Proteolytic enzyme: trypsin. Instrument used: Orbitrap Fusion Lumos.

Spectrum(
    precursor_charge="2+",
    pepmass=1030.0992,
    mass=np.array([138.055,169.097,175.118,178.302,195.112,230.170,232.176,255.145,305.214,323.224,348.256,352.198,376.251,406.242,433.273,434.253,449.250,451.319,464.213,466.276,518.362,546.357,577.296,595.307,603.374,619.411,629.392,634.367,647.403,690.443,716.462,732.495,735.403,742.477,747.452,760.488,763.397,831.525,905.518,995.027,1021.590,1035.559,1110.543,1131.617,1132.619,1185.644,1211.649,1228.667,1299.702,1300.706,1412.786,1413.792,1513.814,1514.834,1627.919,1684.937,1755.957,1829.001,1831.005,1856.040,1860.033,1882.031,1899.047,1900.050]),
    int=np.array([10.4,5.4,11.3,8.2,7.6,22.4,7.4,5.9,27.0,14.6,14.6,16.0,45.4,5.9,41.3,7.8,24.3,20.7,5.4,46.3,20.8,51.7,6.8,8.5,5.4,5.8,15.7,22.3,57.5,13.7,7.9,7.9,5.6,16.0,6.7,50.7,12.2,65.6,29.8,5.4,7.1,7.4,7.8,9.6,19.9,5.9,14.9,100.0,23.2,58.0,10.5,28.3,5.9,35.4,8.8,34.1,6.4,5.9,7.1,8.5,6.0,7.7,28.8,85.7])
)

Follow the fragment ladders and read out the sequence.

The precursor at m/z 1030.0992 with charge 2+ has a neutral mass of 2058.184 Da.

Starting from water plus a proton (19.018), the y series reads from the C-terminus:
y1 175.118: +156.100 = R
y 466.276: +291.158 = an unread stretch
y 634.367: +168.091 = maybe A + P; order not shown
y 747.452: +113.085 = L/I
y 905.518: +158.066 = maybe A + S, or G + T; order not shown
y 1131.617: +226.099 = maybe E + P; order not shown
y 1228.667: +97.050 = P
y 1299.702: +71.035 = A
y 1412.786: +113.084 = L/I
From the last y ion to the whole peptide (MH+): 646.41 = maybe R + W, after taking off the terminal +304.21; order not shown

Reading from the N-terminal end, the b series starts at a proton (1.007):
b1 376.251: +375.244 = A with the terminal +304.21
b2 433.273: +57.022 = G
b3 546.357: +113.084 = L/I
b4 647.403: +101.046 = T
b5 760.488: +113.085 = L/I
b6 831.525: +71.037 = A

Putting the steps together: (tmtpro)-AGLTLAP<226.099><158.066>L<168.091><291.158>R. This is not a full sequence. Each L may be isoleucine.

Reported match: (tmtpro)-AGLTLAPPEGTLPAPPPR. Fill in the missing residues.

226.099 Da is PE, whose residues add up to 226.095.
158.066 Da is GT, whose residues add up to 158.069.
168.091 Da is PA, whose residues add up to 168.090.
291.158 Da is PPP, whose residues add up to 291.158.
Whole peptide: calculated 2058.180 Da, measured 2058.184.

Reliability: near certain
Peaks accounted for:
mz,ion
175.118,y1
466.276,y4
634.367,y6
747.452,y7
905.518,y9
1131.617,y11
1228.667,y12
1299.702,y13
1412.786,y14
376.251,b1
433.273,b2
546.357,b3
647.403,b4
760.488,b5
831.525,b6
255.145,y2-17
352.198,y3-17
449.250,y4-17
1211.649,y12-17
629.392,b4-18
742.477,b5-18
348.256,a1
518.362,a3
619.411,a4
732.495,a5
1021.590,precursor-17^2
169.097,int. AP
195.112,int. PP
595.307,int. PPEGTL
305.214,cleaved tag